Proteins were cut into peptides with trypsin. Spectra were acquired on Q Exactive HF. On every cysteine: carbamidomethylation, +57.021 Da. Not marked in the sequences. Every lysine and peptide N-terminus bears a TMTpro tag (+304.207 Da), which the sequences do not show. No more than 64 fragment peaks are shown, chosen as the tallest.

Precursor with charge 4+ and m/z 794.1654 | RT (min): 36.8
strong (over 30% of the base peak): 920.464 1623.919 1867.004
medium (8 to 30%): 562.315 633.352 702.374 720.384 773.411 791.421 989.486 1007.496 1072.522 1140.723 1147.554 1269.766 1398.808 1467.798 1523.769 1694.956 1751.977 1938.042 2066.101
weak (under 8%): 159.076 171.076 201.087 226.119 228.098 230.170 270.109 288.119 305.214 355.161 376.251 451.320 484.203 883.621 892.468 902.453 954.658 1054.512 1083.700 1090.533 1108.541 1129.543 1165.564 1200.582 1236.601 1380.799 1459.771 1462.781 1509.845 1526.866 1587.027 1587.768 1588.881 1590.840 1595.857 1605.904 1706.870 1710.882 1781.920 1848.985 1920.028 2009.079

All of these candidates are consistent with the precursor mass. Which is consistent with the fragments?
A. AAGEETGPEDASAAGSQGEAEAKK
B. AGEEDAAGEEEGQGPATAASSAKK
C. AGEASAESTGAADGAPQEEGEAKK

The answer is C, AGEASAESTGAADGAPQEEGEAKK. How many b and y ions match? 7 for A, 5 for B and 25 for C.

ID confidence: 0.99
Annotation: [(159.076, "internal AS"), (201.087, "internal EA"), (226.119, "internal PQ"), (270.109, "internal EAS-H2O"), (288.119, "internal EAS"), (305.214, "tag ion"), (355.161, "internal PQE"), (376.251, "b1+"), (451.320, "y1+"), (484.203, "internal PQEE"), (562.315, "b3+"), (633.352, "b4+"), (702.374, "b5-H2O+"), (720.384, "b5+"), (773.411, "b6-H2O+"), (791.421, "b6+"), (883.621, "y2+"), (892.468, "a7+"), (902.453, "b7-H2O+"), (920.464, "b7+"), (954.658, "y3+"), (989.486, "b8-H2O+"), (1007.496, "b8+"), (1083.700, "y4+"), (1090.533, "b9-H2O+"), (1108.541, "b9+"), (1140.723, "y5+"), (1147.554, "b10-H2O+"), (1165.564, "b10+"), (1236.601, "b11+"), (1269.766, "y6+"), (1380.799, "y7-H2O+"), (1398.808, "y7+"), (1509.845, "y8-NH3+"), (1526.866, "y8+"), (1605.904, "y9-H2O+"), (1623.919, "y9+"), (1694.956, "y10+"), (1751.977, "y11+"), (1848.985, "y12-H2O+"), (1867.004, "y12+"), (1920.028, "y13-H2O+"), (1938.042, "y13+"), (2009.079, "y14+"), (2066.101, "y15+")]